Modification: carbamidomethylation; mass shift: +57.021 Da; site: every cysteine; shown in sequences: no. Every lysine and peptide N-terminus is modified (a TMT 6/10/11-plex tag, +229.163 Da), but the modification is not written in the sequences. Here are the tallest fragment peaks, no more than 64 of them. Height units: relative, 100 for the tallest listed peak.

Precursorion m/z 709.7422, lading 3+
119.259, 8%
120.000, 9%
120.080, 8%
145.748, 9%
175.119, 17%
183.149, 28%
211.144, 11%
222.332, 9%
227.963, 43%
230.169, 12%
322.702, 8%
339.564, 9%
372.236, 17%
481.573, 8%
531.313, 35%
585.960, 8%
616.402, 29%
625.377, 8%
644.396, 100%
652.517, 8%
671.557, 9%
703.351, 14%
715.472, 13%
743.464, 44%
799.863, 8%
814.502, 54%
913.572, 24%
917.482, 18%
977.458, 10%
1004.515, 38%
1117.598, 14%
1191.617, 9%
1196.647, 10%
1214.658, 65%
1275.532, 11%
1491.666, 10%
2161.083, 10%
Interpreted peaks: 175.12 y1+; 703.35 y5+; 917.48 y7+; 1004.52 y8+; 1117.60 y9+; 1214.66 y10+; 531.31 b3+; 644.40 b4+; 743.46 b5+; 814.50 b6+; 913.57 b7+; 1196.65 y10-H2O+; 616.40 a4+; 715.47 a5+; 183.15 PL-CO internal; 211.14 PL internal; 120.08 immonium F; 230.17 tag ion
Proposed sequence: GPFLVAVPLSTLVNWER
Assignment confidence: 99%
PTMs: only the fixed ones | Elemental formula: C98[13C]4H160N23[15N]O25 | Theoretical neutral mass: 2126.2091 Da | Matched intensity: 72% | Backbone bonds with an ion: 10 of 16 | Neutral mass: 2126.205 Da | Stretches of unproven order: G1-F3, T11-L12, V13-E16

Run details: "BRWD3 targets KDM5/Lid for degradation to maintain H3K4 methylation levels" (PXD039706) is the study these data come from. The specimen is from Drosophila melanogaster. Sample conditions: material: embryos; time: 18-24 h after egg laying; extract: anti-HA immunoprecipitation; mixed conditions: BRWD3-HA IP and Oregon-R control IP, 3 replicates each. Digestion protease: trypsin. Acquisition: HCD on Orbitrap Fusion.